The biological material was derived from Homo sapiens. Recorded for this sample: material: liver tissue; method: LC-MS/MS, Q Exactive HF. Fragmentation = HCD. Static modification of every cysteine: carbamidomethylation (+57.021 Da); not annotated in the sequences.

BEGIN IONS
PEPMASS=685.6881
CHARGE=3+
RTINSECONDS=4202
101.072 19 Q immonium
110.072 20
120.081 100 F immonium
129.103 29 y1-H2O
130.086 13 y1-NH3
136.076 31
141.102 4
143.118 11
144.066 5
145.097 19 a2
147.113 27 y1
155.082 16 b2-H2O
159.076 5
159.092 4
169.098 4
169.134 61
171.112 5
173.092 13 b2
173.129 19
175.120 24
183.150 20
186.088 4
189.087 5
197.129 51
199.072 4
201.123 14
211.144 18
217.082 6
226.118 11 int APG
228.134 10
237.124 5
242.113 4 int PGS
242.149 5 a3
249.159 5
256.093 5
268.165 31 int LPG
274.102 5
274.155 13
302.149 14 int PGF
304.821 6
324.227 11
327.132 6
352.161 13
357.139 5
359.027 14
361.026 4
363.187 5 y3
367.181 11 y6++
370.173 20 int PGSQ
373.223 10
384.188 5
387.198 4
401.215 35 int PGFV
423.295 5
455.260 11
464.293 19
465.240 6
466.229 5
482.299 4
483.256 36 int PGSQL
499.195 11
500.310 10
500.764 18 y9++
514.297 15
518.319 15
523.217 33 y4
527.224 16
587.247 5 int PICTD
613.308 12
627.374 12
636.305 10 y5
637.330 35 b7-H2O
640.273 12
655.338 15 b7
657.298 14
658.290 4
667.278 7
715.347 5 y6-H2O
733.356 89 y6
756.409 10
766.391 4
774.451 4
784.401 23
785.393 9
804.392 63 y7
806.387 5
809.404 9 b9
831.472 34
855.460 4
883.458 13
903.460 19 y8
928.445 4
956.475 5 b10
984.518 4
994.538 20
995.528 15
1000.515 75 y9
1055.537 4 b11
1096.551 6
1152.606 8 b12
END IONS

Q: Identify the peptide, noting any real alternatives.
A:
1. TAPGSQLPGFVPVAPICTDK	high

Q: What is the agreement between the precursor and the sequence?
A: Since the calculated m/z is 685.6908, the error works out to -4.0 ppm.

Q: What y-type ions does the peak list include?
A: y1, y3, y4, y5, y6, y7, y8 and y9.

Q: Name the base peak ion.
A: That peak, m/z 120.081, is F immonium: the immonium ion of phenylalanine.